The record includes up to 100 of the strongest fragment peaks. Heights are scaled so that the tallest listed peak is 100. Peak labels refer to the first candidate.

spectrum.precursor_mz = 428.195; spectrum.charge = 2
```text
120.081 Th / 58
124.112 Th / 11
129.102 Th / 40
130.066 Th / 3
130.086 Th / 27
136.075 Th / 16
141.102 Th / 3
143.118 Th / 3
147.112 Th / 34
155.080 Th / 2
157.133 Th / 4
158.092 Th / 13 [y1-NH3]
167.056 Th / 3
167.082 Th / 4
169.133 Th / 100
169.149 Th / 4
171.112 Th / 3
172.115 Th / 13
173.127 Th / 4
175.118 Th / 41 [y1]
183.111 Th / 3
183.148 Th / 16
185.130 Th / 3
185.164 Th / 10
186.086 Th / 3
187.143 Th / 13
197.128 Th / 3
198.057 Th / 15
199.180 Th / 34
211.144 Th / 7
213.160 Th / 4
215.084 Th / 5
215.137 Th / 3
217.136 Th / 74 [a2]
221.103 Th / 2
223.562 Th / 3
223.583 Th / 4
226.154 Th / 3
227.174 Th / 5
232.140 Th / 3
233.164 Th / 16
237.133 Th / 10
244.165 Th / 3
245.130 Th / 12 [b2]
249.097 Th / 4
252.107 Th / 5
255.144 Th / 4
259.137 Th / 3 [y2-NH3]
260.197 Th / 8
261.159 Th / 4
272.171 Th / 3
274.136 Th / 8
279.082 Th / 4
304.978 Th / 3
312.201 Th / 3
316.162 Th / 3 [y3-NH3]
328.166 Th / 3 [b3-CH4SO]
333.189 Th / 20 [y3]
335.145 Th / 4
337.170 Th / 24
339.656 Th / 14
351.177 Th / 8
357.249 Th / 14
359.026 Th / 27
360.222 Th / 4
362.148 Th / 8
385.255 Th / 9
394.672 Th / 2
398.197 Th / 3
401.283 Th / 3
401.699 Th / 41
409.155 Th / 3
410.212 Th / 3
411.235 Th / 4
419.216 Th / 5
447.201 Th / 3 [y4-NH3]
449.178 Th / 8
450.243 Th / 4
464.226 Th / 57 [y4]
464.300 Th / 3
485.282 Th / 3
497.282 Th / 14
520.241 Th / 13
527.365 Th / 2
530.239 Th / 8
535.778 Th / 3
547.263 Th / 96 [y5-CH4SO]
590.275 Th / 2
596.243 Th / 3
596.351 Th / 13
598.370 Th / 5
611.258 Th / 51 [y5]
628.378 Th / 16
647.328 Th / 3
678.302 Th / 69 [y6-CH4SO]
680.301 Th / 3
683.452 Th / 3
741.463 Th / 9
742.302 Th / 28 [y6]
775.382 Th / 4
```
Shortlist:
  IMM[Oxidation]MGTR, probability 99%
PTMs: oxidation on M3; Molecular formula: C33H62N10O10S3; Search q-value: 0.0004; Protein match: Ubiquitin-like domain-containing CTD phosphatase 1 (Ublcp1, Q8BGR9); Protein positions: 72-78; Organism: Mus musculus; Precursor neutral mass: 854.375 Da

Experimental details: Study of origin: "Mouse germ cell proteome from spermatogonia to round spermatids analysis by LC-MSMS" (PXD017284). Material from Mus musculus was analysed. Proteomic profiling of mouse male germ cells isolated at nine sub-stages of spermatogenesis, from spermatogonia through meiosis to round spermatids. Each sample's peptides were split into five high-pH fractions and each fraction was analysed three times. Sample conditions: material: male germ cells; fraction: fraction 5. The digestion used trypsin. Instrument used: Q Exactive HF. Fragmentation used: HCD.